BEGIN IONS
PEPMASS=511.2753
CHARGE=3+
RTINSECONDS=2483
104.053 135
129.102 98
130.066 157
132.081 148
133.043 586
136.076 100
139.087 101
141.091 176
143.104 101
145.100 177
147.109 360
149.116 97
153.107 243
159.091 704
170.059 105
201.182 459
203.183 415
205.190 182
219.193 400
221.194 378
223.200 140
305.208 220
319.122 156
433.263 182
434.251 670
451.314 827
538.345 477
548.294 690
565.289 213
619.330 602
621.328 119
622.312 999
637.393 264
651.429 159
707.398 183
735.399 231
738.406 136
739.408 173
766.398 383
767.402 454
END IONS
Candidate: [+304.2054]-EMGLC[+57.0215]WK[+304.2054]
ID confidence: very high
Chemical formula: C54[13C]14H110N16[15N]2O17S2; Theoretical neutral mass: 1530.8148 Da; Error: -7.0 ppm; Explained intensity: 41%; Bonds covered: 6 of 6; Taxon: Capra hircus; Order not fixed by the main ion series: none
Fragment ions: 451.314 = y1 | 637.393 = y2 | 434.251 = b1 | 565.289 = b2 | 622.312 = b3 | 735.399 = b4 | 707.398 = a4 | 104.053 = immonium M | 133.043 = immonium C(cam) | 159.091 = immonium W | 305.208 = intact tag

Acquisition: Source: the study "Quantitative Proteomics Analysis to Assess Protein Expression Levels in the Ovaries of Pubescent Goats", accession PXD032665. Species of origin: Capra hircus. Conditions of this sample: strain: Anhui white goat; material: ovary; itraq mix: prepubertal and pubertal ovaries. The peptides result from digestion with trypsin. The instrument was Q Exactive HF.